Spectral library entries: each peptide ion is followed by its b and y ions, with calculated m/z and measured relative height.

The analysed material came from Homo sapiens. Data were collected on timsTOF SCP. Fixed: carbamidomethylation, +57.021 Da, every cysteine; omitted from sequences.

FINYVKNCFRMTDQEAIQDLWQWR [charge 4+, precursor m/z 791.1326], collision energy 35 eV
(1144.590) 803 "y8"
(1031.506) 6235 "y7"
(1009.467) 1173 "b16^2"
(973.948) 4260 "b15^2"
(910.425) 4507 "y14^2"
(909.427) 3025 "b14^2"
(903.447) 1296 "y6"
(788.420) 3333 "y5"
(765.429) 1235 "b6"
(675.336) 4753 "y4"
(637.334) 3828 "b5"
(572.799) 1235 "y8^2"
(538.266) 3518 "b4"
(520.255) 1666 "b8^2"
(516.257) 6172 "y7^2"
(489.257) 6729 "y3"
(394.714) 4939 "y5^2"
(375.203) 3457 "b3"
(361.198) 10000 "y2"
(338.172) 5430 "y4^2"
(261.160) 3333 "b2"

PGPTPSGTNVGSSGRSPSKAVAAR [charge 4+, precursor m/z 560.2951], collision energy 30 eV
(943.496) 4399 "y20^2"
(908.447) 2800 "b10"
(886.510) 5498 "y9"
(851.453) 1000 "y18^2"
(812.390) 4299 "b18^2"
(809.379) 6499 "b9"
(799.478) 7402 "y8"
(715.397) 7100 "y15^2"
(702.426) 2100 "y7"
(665.863) 10000 "y14^2"
(637.352) 8701 "y13^2"
(615.394) 3101 "y6"
(594.288) 3000 "b7"
(593.836) 2500 "y12^2"
(550.320) 3101 "y11^2"
(487.299) 8301 "y5"
(450.235) 7500 "b5"
(416.262) 6299 "y4"
(400.243) 5601 "y8^2"
(353.182) 6099 "b4"
(317.193) 6201 "y3"
(252.134) 7300 "b3"
(246.156) 8301 "y2"

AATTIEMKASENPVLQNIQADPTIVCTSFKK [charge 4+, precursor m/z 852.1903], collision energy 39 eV
(1295.666) 3220 "y11"
(1247.594) 2627 "b12"
(1180.639) 3306 "y10"
(1004.508) 3474 "b10"
(982.539) 3813 "y8"
(982.020) 2457 "y17^2"
(925.477) 7881 "y16^2"
(917.476) 3052 "b9"
(869.455) 7290 "y7"
(861.448) 2966 "y15^2"
(846.439) 4575 "b8"
(842.932) 2795 "b16^2"
(804.427) 1780 "y14^2"
(778.903) 5000 "b15^2"
(770.387) 4661 "y6"
(747.885) 10000 "y13^2"
(722.361) 6270 "b14^2"
(718.344) 1694 "b7"
(683.855) 3645 "y12^2"
(672.827) 847 "b13^2"
(648.337) 2795 "y11^2"
(624.300) 7373 "b12^2"
(610.356) 1102 "y5"
(590.823) 6523 "y10^2"
(587.304) 4067 "b6"
(567.279) 5591 "b11^2"
(509.308) 2795 "y4"
(491.773) 5000 "y8^2"
(458.261) 7881 "b5"
(385.697) 2542 "y6^2"
(345.177) 5850 "b4"
(275.208) 3306 "y2"
(244.129) 3982 "b3"

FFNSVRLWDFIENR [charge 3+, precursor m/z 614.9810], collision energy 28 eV
(1165.579) 1804 "b9"
(864.473) 2354 "b7"
(848.434) 2627 "y13^2"
(793.384) 3372 "y6"
(774.900) 10000 "y12^2"
(751.389) 392 "b6"
(717.878) 3726 "y11^2"
(678.357) 1726 "y5"
(674.362) 2354 "y10^2"
(595.287) 1372 "b5"
(583.293) 2432 "b9^2"
(531.289) 2903 "y4"
(432.740) 1451 "b7^2"
(418.204) 3333 "y3"
(295.144) 2157 "b2"
(289.162) 3215 "y2"

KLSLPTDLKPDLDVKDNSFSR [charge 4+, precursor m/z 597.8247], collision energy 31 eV
(1436.800) 4375 "b13"
(874.944) 7710 "y15^2"
(868.514) 5000 "b8"
(853.416) 5415 "y7"
(832.485) 1146 "b15^2"
(755.430) 6978 "b7"
(725.321) 5000 "y6"
(696.841) 9165 "y12^2"
(661.390) 6040 "b12^2"
(648.315) 4583 "y11^2"
(610.294) 3855 "y5"
(590.801) 10000 "y10^2"
(496.251) 2084 "y4"
(476.746) 8960 "y8^2"
(442.302) 6040 "b4"
(427.212) 4583 "y7^2"
(409.219) 3958 "y3"

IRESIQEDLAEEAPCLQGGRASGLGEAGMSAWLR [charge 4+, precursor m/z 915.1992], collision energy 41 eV
(1087.533) 6528 "y21^2"
(1039.007) 4526 "y20^2"
(856.452) 5684 "b7"
(820.413) 4211 "y7"
(809.910) 9160 "y16^2"
(742.865) 10000 "b13^2"
(727.410) 7788 "b6"
(703.348) 6528 "y14^2"
(642.825) 6528 "b11^2"
(632.352) 7578 "y5"
(599.351) 3579 "b5"
(578.304) 7998 "b10^2"
(542.785) 6948 "b9^2"
(539.261) 5054 "y10^2"
(486.267) 7476 "b4"
(486.243) 9893 "b8^2"

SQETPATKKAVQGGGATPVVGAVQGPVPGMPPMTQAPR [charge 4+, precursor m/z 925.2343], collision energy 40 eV
(1563.777) 894 "y15"
(1435.719) 164 "y14"
(1378.697) 839 "y13"
(1326.701) 748 "b13"
(1269.680) 164 "b12"
(1258.677) 365 "b27^2"
(1186.614) 602 "y25^2"
(1182.576) 2793 "y11"
(1160.616) 2573 "b25^2"
(1132.106) 931 "b24^2"
(1085.523) 1058 "y10"
(1068.076) 2517 "b23^2"
(1043.550) 1022 "y21^2"
(1042.553) 803 "b10"
(1028.502) 675 "y9"
(1018.542) 1697 "b22^2"
(983.024) 1606 "b21^2"
(971.516) 712 "b9"
(954.513) 2025 "b20^2"
(945.490) 1223 "y19^2"
(904.979) 4780 "b19^2"
(897.461) 10000 "y8"
(895.956) 1168 "y18^2"
(855.444) 602 "b18^2"
(831.926) 1003 "y16^2"
(806.918) 2300 "b17^2"
(800.408) 2245 "y7"
(782.392) 985 "y15^2"
(756.394) 1058 "b16^2"
(718.363) 2117 "y14^2"
(715.326) 949 "b7"
(703.356) 164 "y6"
(692.365) 1168 "b14^2"
(689.852) 2025 "y13^2"
(641.326) 1697 "y12^2"
(635.344) 931 "b12^2"
(614.278) 730 "b6"
(591.792) 6147 "y11^2"
(572.315) 1660 "y5"
(571.314) 785 "b11^2"
(514.754) 1387 "y9^2"
(471.267) 748 "y4"
(449.234) 7466 "y8^2"
(446.188) 2117 "b4"
(400.708) 2335 "y7^2"
(345.140) 1150 "b3"
(343.209) 1442 "y3"
(272.172) 1642 "y2"
(216.098) 1295 "b2"

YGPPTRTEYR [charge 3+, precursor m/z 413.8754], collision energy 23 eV
(922.474) 561 "y7"
(568.273) 1888 "y4"
(538.778) 10000 "y9^2"
(510.267) 3599 "y8^2"
(461.741) 2330 "y7^2"
(415.198) 2095 "b4"
(413.214) 1622 "y6^2"
(338.182) 2389 "y2"
(221.092) 1741 "b2"